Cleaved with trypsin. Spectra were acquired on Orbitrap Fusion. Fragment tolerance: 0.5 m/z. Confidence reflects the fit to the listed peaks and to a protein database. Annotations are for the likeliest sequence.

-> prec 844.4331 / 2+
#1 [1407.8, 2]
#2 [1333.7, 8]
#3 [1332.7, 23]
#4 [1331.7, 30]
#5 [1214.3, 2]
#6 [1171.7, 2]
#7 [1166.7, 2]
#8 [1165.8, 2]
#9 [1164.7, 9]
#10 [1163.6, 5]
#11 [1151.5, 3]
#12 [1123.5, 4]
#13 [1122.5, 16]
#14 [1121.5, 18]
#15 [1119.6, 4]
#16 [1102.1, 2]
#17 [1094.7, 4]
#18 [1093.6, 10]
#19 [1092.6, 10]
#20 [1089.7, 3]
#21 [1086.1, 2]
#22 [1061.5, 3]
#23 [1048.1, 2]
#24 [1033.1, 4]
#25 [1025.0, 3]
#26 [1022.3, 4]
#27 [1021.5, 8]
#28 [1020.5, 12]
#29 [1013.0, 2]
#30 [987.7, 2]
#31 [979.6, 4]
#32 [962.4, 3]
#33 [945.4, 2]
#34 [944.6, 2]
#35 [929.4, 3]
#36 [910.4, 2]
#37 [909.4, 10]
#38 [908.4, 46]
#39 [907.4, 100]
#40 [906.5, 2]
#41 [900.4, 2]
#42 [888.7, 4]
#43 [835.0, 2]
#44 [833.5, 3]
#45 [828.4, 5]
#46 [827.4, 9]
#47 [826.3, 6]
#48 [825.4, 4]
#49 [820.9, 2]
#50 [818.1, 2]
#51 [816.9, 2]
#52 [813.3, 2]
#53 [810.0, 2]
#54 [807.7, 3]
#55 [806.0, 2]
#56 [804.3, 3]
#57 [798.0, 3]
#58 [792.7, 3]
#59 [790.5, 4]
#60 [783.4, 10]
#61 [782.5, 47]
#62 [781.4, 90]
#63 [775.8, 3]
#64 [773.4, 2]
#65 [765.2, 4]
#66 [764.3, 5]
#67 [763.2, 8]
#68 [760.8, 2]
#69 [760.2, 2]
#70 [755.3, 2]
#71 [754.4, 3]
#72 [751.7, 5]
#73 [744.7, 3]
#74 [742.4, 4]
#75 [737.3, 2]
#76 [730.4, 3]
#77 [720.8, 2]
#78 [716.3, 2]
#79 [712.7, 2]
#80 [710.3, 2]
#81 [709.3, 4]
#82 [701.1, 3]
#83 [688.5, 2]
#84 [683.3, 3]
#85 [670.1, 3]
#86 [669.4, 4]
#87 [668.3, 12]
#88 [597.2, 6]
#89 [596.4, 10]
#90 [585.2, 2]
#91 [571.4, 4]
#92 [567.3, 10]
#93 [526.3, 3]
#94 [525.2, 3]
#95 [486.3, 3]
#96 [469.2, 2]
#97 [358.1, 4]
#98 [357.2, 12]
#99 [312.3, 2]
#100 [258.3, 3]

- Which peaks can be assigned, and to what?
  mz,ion
525.2,y4
596.4,y5 +A
709.3,y6 +L
907.4,y8 +PT
1020.5,y9 +L
1121.5,y10 +T
1331.7,y12 +PI
357.2,b3 +WAV
567.3,b5 +PI
668.3,b6 +T
781.4,b7 +L
979.6,b9 +PT
1092.6,b10 +L
1163.6,b11 +A
1407.8,b13 +DE
358.1,b3 13C
669.4,b6 13C
710.3,y6 13C
782.5,b7 13C
908.4,y8 13C
1021.5,y9 13C
1122.5,y10 13C
1332.7,y12 13C

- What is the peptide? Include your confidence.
  WAVPITLPTLADEDF (0.99)

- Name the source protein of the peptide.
  2-carboxy-D-arabinitol-1-phosphatase (KP509_26G038700, A0A8T2RLU1), residues 597 to 611.